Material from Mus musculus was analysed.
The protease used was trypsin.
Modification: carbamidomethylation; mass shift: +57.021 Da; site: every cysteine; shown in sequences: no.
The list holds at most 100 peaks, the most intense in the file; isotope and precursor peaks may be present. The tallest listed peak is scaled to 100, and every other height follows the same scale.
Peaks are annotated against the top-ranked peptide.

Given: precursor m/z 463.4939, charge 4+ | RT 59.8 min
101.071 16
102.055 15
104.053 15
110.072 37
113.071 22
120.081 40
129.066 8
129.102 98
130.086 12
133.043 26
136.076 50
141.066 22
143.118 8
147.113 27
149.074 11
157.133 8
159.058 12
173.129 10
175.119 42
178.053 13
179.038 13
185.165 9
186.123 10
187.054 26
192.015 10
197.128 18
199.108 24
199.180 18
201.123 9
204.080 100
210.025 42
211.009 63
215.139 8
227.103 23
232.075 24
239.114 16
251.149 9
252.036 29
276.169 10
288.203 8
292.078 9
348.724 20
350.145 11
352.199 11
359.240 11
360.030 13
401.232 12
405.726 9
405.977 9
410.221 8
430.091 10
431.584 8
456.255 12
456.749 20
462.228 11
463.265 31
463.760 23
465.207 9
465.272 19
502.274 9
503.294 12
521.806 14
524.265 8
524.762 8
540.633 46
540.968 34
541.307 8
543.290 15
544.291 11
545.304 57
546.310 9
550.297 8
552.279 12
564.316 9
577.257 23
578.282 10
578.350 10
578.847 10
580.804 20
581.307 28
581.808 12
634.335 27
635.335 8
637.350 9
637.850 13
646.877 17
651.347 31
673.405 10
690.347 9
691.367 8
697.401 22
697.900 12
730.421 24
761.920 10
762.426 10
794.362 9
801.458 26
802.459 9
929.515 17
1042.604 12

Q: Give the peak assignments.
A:
mz,ion
175.119,y1
288.203,y2
359.240,y3
545.304,y5
673.405,y6
730.421,y7
801.458,y8
401.232,y8++
929.515,y9
1042.604,y10
521.806,y10++
578.350,y11++
646.877,y12++
431.584,y12+++
697.401,y13++
465.272,y13+++
761.920,y14++
540.633,y15+++
405.726,y15++++
564.316,y16+++
232.075,b2
456.255,y9-H2O++
456.749,y9-NH3++
133.043,a1
204.080,a2
352.199,internal THL
465.207,internal PETH
101.071,immonium Q
102.055,immonium E
110.072,immonium H
405.977,y15++++ isotope
540.968,y15+++ isotope
541.307,y15+++ 2nd isotope
546.310,y5 isotope
578.847,y11++ isotope
697.900,y13++ isotope
762.426,y14++ isotope
802.459,y8 isotope

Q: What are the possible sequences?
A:
* CAPETHLIQAGKGEALR 99%